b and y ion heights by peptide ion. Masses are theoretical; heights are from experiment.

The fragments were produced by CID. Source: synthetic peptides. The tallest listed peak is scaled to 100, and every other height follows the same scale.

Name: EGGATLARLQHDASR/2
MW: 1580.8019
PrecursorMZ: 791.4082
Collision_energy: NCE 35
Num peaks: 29
262.1510 2 y2
315.1299 6 b4
333.1881 62 y3
416.1776 2 b5
435.2456 2 b9(2+)
448.2150 8 y4
491.7625 2 y8(2+)
527.2811 4 y9(2+)
529.2617 2 b6
567.8044 4 b11(2+)
583.8231 4 y10(2+)
585.2739 10 y5
600.2988 4 b7
625.3178 10 b12(2+)
634.3469 6 y11(2+)
660.8364 2 b13(2+)
669.8655 8 y12(2+)
698.3762 12 y13(2+)
704.3524 10 b14(2+)
713.3325 17 y6
726.8870 58 y14(2+)
756.3999 15 b8
826.4166 17 y7
869.4839 4 b9
997.5425 17 b10
1134.6014 10 b11
1249.6284 100 b12
1407.6975 8 b14
1452.7666 2 y14

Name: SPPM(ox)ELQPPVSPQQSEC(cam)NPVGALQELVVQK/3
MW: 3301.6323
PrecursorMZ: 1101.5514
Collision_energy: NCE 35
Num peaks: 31
374.2398 3 y3
473.3082 2 y4
558.2228 1 b5
586.3923 2 y5
671.3069 4 b6
715.4349 2 y6
777.9191 1 y14(2+)
799.3655 36 b7
842.4404 2 y15(2+)
843.4935 4 y7
885.9564 2 y16(2+)
896.4182 2 b8
949.9857 3 y17(2+)
956.5775 6 y8
993.4710 1 b9
1027.6146 5 y9
1062.5414 14 y19(2+)
1084.6361 11 y10
1092.5394 13 b10
1179.5714 7 b11
1183.7045 2 y11
1204.1179 2 y22(2+)
1252.6443 100 y23(2+)
1280.7573 9 y12
1316.6736 7 y24(2+)
1373.2156 2 y25(2+)
1394.8002 2 y13
1404.6827 2 b13
1437.7369 1 y26(2+)
1532.7413 2 b14
1554.8308 2 y14

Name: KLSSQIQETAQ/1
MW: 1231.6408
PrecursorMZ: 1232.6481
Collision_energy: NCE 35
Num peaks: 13
416.2504 2 b4
544.3090 6 b5
576.2624 2 y5
657.3930 18 b6
689.3464 1 y6
785.4516 14 b7
817.4050 1 y7
904.4371 2 y8
914.4942 37 b8
991.4691 2 y9
1015.5419 37 b9
1086.5790 100 b10
1104.5531 7 y10

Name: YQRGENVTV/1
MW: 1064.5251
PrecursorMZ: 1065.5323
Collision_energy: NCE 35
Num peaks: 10
432.2453 1 y4
448.2303 39 b3
505.2518 10 b4
618.3093 2 y6
634.2944 100 b5
748.3373 30 b6
774.4105 29 y7
847.4057 17 b7
902.4690 3 y8
948.4534 43 b8

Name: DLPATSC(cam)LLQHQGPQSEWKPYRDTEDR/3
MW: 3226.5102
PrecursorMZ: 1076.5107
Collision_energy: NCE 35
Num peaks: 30
520.2361 21 y4
526.2438 11 y8(2+)
590.2913 11 y9(2+)
683.3309 26 y10(2+)
791.3642 5 y6
858.4026 5 b8
903.9239 21 y14(2+)
932.4346 63 y15(2+)
971.4866 11 b9
996.4639 21 y16(2+)
1051.4803 11 y8
1064.9934 58 y17(2+)
1129.0227 21 y18(2+)
1185.5647 37 y19(2+)
1236.6041 11 b11
1242.1067 26 y20(2+)
1297.1344 11 b22(2+)
1322.1221 32 y21(2+)
1354.6479 37 b23(2+)
1364.6627 26 b12
1365.6545 63 y10
1405.1718 5 b24(2+)
1416.1619 42 y23(2+)
1421.6842 5 b13
1451.6804 32 y24(2+)
1469.6931 42 b25(2+)
1500.2069 74 y25(2+)
1518.7369 16 b14
1527.2065 100 b26(2+)
1862.8701 5 b17

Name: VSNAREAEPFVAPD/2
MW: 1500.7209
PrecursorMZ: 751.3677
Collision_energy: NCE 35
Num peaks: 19
231.0975 25 y2
302.1347 28 y3
528.2889 1 b5
551.2698 4 b10(2+)
600.8040 14 b11(2+)
601.2960 5 y11(2+)
636.3226 64 b12(2+)
645.3243 50 y6
657.3315 2 b6
684.8489 10 b13(2+)
701.8335 2 y13(2+)
728.3686 12 b7
774.3668 7 y7
857.4112 63 b8
954.4639 1 b9
1101.5323 8 b10
1200.6007 73 b11
1201.5848 44 y11
1271.6378 100 b12

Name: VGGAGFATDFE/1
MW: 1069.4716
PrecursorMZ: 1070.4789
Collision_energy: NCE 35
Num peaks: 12
489.2456 14 b6
511.2035 4 y4
560.2827 17 b7
582.2406 14 y5
661.3304 9 b8
729.3090 10 y6
776.3574 100 b9
786.3304 26 y7
857.3676 10 y8
914.3890 46 y9
923.4258 96 b10
971.4105 10 y10

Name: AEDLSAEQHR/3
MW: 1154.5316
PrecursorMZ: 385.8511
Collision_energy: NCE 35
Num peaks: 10
201.0870 20 b2
312.1779 1 y2
316.1139 4 b3
320.6617 2 y5(2+)
364.1777 12 y6(2+)
420.7198 12 y7(2+)
429.1980 15 b4
440.2365 1 y3
478.2332 100 y8(2+)
542.7545 15 y9(2+)

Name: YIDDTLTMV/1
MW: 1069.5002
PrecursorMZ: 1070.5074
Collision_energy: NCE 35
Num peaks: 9
392.1816 2 b3
463.2585 3 y4
507.2086 6 b4
564.3062 1 y5
608.2562 15 b5
721.3403 26 b6
822.3880 35 b7
907.4441 3 y8
953.4285 100 b8

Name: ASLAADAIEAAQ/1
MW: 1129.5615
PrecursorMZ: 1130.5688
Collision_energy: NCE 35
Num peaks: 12
529.2617 3 b6
531.2773 2 y5
600.2988 8 b7
602.3144 3 y6
713.3828 22 b8
717.3414 3 y7
788.3785 2 y8
842.4254 28 b9
859.4156 2 y9
913.4625 61 b10
972.4996 2 y10
984.4996 100 b11

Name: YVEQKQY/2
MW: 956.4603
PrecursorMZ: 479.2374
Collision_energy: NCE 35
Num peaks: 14
182.0812 16 y1
263.1390 48 b2
310.1397 2 y2
348.1716 2 y5(2+)
388.7005 7 b6(2+)
392.1816 11 b3
397.7058 2 y6(2+)
438.2347 9 y3
520.2402 4 b4
566.2933 17 y4
648.3351 8 b5
695.3359 100 y5
776.3937 31 b6
794.4043 5 y6

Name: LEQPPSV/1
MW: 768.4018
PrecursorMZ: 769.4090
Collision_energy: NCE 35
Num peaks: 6
302.1711 13 y3
399.2238 100 y4
468.2453 3 b4
527.2824 14 y5
565.2980 1 b5
652.3301 7 b6

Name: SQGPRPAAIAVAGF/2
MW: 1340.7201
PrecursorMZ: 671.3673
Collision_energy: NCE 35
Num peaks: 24
223.1077 3 y2
294.1448 10 y3
393.2133 6 y4
439.7458 3 b9(2+)
464.2504 7 y5
475.2643 33 b10(2+)
524.7985 78 b11(2+)
526.2732 5 b5
535.3113 1 y11(2+)
560.3171 100 b12(2+)
563.8220 4 y12(2+)
577.3344 4 y6
588.8278 89 b13(2+)
623.3260 2 b6
627.8513 4 y13(2+)
648.3715 7 y7
694.3631 2 b7
765.4002 7 b8
816.4614 2 y9
878.4843 21 b9
949.5214 24 b10
1048.5898 40 b11
1119.6270 3 b12
1126.6367 3 y12